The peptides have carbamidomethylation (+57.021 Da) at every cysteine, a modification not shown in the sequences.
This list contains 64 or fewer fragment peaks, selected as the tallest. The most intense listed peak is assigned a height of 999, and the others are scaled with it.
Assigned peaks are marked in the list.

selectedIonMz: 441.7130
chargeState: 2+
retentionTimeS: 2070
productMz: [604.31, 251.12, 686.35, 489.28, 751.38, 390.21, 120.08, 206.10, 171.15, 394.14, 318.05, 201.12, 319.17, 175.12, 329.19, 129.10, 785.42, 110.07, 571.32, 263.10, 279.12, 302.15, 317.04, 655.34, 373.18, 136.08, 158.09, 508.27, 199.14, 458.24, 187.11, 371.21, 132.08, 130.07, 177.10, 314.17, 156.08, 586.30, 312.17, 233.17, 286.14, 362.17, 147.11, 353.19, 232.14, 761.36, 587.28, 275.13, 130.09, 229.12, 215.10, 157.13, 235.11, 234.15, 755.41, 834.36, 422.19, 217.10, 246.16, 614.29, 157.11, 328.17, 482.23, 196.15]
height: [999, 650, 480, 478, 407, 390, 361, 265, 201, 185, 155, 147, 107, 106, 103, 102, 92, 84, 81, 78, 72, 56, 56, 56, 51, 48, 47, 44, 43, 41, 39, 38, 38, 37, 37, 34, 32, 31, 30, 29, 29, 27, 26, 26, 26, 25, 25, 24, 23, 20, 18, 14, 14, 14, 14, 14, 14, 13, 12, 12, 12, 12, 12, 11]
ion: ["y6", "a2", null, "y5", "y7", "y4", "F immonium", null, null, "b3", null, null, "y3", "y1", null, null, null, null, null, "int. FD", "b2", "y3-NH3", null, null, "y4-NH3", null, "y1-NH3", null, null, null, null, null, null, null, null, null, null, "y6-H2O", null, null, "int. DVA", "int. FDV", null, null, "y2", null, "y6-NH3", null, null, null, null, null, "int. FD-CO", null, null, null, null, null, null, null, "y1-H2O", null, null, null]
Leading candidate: MFDVASGR, near certain
Elemental formula: C37H59N11O12S | Error: +5.6 ppm | Explained intensity: 61% | Bond coverage: 7 of 7 | Observed mass: 881.411 Da | Order not shown by the fragments: none

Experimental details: The biological source of the sample is Homo sapiens. The technique used to fragment the peptides was HCD.